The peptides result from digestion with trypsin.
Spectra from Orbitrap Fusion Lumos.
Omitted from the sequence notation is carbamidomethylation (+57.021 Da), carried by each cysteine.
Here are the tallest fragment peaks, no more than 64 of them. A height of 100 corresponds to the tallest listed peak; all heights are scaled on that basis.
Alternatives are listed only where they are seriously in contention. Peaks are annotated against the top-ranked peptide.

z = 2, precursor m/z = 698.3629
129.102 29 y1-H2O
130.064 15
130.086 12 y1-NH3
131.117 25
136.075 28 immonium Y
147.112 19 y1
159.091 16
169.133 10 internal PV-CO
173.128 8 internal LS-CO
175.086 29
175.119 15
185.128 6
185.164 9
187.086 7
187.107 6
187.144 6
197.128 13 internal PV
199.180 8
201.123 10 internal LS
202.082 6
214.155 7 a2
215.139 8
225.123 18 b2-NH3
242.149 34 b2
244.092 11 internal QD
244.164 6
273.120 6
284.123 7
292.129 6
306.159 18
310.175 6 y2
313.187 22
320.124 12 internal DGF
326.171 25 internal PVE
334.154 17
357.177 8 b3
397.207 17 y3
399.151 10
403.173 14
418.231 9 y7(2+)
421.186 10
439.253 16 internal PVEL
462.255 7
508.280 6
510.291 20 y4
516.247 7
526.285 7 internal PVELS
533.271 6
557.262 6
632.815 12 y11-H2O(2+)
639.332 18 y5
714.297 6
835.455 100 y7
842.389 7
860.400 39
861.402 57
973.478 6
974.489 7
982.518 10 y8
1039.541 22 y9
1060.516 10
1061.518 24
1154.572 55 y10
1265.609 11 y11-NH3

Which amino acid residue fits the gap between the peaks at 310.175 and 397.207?
The gap is 87.032, which matches serine (S), residue mass 87.032.

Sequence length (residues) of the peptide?
Number of residues: 12.

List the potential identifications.
LQDGFPVELSYK (0.99)

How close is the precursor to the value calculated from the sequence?
The error is +2.2 ppm, given a calculated m/z of 698.3614.

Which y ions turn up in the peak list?
y1, y2, y3, y4, y5, y7, y8, y9 and y10.

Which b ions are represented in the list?
b2 and b3.

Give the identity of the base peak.
The peak at m/z 835.455 belongs to y7, i.e. the last 7 residues (PVELSYK), charge 1+.